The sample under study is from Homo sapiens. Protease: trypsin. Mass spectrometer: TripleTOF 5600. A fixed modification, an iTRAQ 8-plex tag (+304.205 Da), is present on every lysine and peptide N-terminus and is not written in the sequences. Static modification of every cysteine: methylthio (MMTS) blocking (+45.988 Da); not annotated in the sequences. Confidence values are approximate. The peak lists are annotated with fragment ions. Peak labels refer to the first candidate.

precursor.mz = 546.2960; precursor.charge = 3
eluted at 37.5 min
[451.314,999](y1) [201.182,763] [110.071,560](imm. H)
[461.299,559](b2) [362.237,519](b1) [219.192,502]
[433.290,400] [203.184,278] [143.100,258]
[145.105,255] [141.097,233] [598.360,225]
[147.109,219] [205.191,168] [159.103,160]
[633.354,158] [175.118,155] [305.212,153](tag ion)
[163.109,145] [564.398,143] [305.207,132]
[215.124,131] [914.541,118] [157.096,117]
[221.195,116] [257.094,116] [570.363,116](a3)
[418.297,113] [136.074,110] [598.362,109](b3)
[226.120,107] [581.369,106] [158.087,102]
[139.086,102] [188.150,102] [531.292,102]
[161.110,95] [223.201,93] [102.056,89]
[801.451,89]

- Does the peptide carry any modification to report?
  The answer is no.

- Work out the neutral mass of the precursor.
  Multiplying (m/z − 1.00728) by 3 gives a neutral mass of 1635.866 Da.

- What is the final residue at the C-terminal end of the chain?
  Residue: lysine (K).

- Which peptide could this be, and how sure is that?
  1. GVHIPNCDK	90%